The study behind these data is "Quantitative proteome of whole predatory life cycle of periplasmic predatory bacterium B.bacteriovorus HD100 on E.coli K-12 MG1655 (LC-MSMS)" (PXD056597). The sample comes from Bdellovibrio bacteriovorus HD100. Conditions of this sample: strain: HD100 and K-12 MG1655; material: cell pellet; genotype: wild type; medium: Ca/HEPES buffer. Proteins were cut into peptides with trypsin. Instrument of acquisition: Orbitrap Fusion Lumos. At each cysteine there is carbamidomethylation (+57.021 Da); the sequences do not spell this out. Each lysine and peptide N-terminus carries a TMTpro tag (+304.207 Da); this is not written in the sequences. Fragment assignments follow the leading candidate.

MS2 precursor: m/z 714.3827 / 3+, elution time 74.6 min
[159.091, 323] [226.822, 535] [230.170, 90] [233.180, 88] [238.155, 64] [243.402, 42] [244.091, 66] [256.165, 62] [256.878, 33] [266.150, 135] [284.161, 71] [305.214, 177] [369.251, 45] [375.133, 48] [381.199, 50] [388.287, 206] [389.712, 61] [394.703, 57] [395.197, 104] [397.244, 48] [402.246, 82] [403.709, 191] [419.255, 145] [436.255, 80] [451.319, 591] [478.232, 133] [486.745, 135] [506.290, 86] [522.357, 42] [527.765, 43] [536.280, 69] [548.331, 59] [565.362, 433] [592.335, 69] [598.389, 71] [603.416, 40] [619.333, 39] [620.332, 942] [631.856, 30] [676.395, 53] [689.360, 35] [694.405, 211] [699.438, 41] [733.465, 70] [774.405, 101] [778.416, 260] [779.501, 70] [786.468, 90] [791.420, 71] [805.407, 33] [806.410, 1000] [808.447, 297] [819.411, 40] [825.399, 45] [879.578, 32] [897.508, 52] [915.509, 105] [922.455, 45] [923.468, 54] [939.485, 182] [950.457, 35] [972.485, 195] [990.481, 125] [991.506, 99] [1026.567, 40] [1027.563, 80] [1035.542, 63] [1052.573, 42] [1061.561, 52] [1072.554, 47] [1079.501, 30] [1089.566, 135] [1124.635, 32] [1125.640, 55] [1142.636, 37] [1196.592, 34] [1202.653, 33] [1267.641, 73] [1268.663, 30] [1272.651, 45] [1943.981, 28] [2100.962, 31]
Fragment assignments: 451.319 y1, 565.362 y2, 694.405 y3, 808.447 y4, 939.485 y5, 1052.573 y6, 419.255 b1, 506.290 b2, 620.332 b3, 806.410 b4, 1089.566 b7, 1202.653 b8, 548.331 y2-NH3, 676.395 y3-H2O, 791.420 y4-NH3, 922.455 y5-NH3, 1035.542 y6-NH3, 972.485 b6-H2O, 592.335 a3, 778.416 a4, 1061.561 a7, 244.091 internal NE, 266.150 internal PSV-H2O, 284.161 internal PSV, 375.133 internal MNE, 397.244 internal PSVL, 159.091 Imm-W, 305.214 cleaved tag
Putative IDs:
#1 NSNWPSVLMNENK - 99%
Molecular formula: C81[13C]14H151N21[15N]4O28S
Calculated monoisotopic mass: 2140.1232 Da
Precursor error: +1.4 ppm
Cleavages seen: 10 of 12
Source protein: Tryptophan halogenase (prnA, Q6MN71)
Position in protein: 136-148
Taxon: Bdellovibrio bacteriovorus